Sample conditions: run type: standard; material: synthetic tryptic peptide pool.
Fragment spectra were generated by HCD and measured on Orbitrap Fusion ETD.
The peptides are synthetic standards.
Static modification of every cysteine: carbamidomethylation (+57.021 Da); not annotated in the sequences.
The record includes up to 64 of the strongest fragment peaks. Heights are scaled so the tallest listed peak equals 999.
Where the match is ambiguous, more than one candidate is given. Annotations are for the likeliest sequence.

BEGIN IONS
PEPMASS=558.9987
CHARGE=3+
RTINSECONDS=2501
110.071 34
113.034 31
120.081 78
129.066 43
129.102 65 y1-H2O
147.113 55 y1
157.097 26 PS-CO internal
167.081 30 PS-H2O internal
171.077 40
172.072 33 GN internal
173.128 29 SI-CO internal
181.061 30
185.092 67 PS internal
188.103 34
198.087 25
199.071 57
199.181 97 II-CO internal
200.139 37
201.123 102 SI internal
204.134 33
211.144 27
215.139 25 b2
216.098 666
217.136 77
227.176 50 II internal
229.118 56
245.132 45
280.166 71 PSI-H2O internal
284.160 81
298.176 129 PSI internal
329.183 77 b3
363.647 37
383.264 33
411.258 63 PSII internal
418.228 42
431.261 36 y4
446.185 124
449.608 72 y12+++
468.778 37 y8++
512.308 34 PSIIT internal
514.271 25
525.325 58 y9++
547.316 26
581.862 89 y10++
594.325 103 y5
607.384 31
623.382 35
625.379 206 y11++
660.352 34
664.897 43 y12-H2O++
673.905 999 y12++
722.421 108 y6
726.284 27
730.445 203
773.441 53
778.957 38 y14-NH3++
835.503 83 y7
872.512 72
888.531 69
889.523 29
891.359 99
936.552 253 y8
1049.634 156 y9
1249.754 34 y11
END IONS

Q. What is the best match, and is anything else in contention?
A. TINPSIITLKYGNLK
Reliability: 99%